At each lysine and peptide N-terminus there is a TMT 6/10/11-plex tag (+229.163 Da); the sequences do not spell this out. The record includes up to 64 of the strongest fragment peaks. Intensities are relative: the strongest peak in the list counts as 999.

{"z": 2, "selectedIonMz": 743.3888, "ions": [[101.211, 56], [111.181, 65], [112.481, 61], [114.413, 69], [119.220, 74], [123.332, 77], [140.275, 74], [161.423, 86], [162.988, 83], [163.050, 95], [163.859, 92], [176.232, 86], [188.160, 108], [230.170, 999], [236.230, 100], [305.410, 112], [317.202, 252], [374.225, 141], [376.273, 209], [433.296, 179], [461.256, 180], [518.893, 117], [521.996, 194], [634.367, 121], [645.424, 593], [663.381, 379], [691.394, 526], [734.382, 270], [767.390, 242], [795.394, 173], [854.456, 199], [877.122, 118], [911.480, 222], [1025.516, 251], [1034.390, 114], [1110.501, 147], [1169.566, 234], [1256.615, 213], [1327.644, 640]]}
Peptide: SGSGGGYGGGSGK
ID confidence: 99%
Also possible: none
Modifications: only the fixed ones
Chemical formula: C56[13C]8H102N16[15N]2O22
Calculated mass: 1484.7625 Da
Precursor mass error: +0.4 ppm
Share of listed intensity explained: 55%
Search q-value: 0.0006
Protein: Keratin, type I cytoskeletal 9 (KRT9, P35527)
Protein positions: 607-619
Taxon: Homo sapiens
Neutral mass: 1484.763 Da
Termini: one end was not made by the enzyme
Residues whose order the peaks leave open: G9-S11
Assigned peaks: cleaved tag at 230.170, b1 at 317.202, b2 at 374.225, y1 at 376.273, y2 at 433.296, b3 at 461.256, y5 at 634.367, y6 at 691.394, prec-H2O++ at 734.382, a7 at 767.390, b7 at 795.394, y7 at 854.456, y8 at 911.480, y10 at 1025.516, b12 at 1110.501, y12 at 1169.566

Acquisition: The analysed material came from Canis lupus familiaris. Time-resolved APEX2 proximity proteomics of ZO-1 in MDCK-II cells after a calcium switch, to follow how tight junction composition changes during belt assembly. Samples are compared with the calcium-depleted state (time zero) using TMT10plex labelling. APEX2 biotin-phenol labelling, SP3 digestion with trypsin, TMT10plex labelling, high-pH fractionation into 6 fractions, nanoLC on Orbitrap Fusion Lumos, data-dependent acquisition. The protease used was trypsin. MS used: Orbitrap Fusion Lumos.